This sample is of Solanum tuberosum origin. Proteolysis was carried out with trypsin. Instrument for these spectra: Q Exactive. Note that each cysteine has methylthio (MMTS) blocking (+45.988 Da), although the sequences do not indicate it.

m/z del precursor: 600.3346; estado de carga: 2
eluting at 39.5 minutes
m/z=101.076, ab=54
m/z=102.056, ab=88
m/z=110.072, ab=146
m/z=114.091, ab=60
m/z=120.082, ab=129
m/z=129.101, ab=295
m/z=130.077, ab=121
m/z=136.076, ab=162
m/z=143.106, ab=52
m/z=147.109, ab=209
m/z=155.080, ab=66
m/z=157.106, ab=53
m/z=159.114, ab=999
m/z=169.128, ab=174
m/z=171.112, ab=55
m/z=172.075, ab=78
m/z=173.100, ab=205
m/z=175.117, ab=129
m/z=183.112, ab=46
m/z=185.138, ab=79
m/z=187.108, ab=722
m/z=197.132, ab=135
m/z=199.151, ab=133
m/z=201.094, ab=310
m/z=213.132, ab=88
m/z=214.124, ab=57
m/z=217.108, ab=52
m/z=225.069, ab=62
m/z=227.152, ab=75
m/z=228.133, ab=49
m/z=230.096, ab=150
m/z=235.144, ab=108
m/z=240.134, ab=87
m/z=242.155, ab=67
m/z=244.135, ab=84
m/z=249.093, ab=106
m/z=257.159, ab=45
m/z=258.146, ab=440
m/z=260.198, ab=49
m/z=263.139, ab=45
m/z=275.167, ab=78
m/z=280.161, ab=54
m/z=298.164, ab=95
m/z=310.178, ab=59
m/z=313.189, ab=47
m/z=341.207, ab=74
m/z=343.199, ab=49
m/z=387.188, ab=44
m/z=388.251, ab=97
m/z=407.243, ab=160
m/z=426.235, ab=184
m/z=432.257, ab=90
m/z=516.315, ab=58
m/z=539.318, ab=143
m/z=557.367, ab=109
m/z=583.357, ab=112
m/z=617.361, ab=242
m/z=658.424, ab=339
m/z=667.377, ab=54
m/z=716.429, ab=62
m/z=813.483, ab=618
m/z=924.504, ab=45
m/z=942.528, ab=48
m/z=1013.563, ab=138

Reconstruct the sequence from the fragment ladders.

The precursor, m/z 600.3346 with charge state 2+, has neutral mass 1198.655 Da.

Beginning at water plus a proton (19.018), read the y ions from the C-terminus:
y2 275.167: +256.149 = possibly K + Q
y3 388.251: +113.084 = L/I
y4 516.315: +128.064 = Q
y5 617.361: +101.046 = T
y6 716.429: +99.068 = V
y7 813.483: +97.054 = P
y8 942.528: +129.045 = E
y9 1013.563: +71.035 = A
Gap from the last y ion to MH+: 186.10 = possibly W, or S + V

The b series goes from the N-terminus, and its starting value is a proton (1.007):
b2 187.108: +186.101 = possibly S + V
b3 258.146: +71.038 = A
b4 387.188: +129.042 = E

Sequence with mass gaps: [gap 186.101]AEPVTQL[gap 256.149]. Mass does not tell L from I, so L stands for either.

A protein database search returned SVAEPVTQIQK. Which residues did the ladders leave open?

SV accounts for the 186.101 gap (calc. 186.100).
QK accounts for the 256.149 gap (calc. 256.154).
The peptide's calculated mass is 1198.656 Da.

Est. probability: 99%
Peak labels:
275.17	y(2) +QK
388.25	y(3) +I
516.32	y(4) +Q
617.36	y(5) +T
716.43	y(6) +V
813.48	y(7) +P
407.24	y(7)^2+
942.53	y(8) +E
1013.56	y(9) +A
187.11	b(2) +SV
258.15	b(3) +A
387.19	b(4) +E
129.10	y(1)-18
257.16	y(2)-18
924.50	y(8)-18
240.13	b(3)-18
159.11	a(2)
171.11	int VA
343.20	int TQI
426.24	int PVTQ
539.32	int PVTQI
667.38	int PVTQIQ
102.06	imm(E)